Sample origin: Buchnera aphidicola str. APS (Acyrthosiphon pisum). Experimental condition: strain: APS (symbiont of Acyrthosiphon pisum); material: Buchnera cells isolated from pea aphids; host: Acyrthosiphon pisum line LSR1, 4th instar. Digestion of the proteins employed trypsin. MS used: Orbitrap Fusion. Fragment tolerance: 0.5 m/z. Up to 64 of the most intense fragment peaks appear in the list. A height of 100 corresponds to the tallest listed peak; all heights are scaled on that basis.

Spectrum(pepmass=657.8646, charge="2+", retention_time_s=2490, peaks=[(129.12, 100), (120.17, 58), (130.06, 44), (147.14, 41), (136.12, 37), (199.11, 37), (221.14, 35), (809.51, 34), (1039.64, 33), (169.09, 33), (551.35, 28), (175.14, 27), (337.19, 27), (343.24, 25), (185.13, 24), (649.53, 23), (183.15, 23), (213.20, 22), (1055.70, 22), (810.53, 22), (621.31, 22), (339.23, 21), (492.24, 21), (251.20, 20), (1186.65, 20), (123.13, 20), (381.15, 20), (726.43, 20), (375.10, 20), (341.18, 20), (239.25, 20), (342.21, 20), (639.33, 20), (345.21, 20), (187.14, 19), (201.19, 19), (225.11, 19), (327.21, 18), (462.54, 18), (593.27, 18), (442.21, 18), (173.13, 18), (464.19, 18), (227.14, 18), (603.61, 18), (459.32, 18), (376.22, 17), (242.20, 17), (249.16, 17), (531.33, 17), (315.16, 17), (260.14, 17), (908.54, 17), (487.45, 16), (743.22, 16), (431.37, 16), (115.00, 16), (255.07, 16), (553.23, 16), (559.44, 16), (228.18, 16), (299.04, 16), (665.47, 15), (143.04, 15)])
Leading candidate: KFNNFLSGFLK
Probability: 99%
Chemical formula: C64H95N15O15; Monoisotopic mass: 1313.7132 Da; Precursor error: +1.1 ppm; Bonds covered: 6 of 10; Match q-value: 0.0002; Protein: Flagellar M-ring protein (fliF, P57175); Measured neutral mass: 1313.715 Da; Residues whose order the peaks leave open: N3-L6, G8-F9
Annotated peaks:
mz,ion
120.17,F immonium
129.12,y1-H2O
147.14,y1
242.20,y2-H2O
260.14,y2
464.19,y4
551.35,y5
908.54,b8 or y8-NH3
1039.64,y9
1055.70,b9
1186.65,y10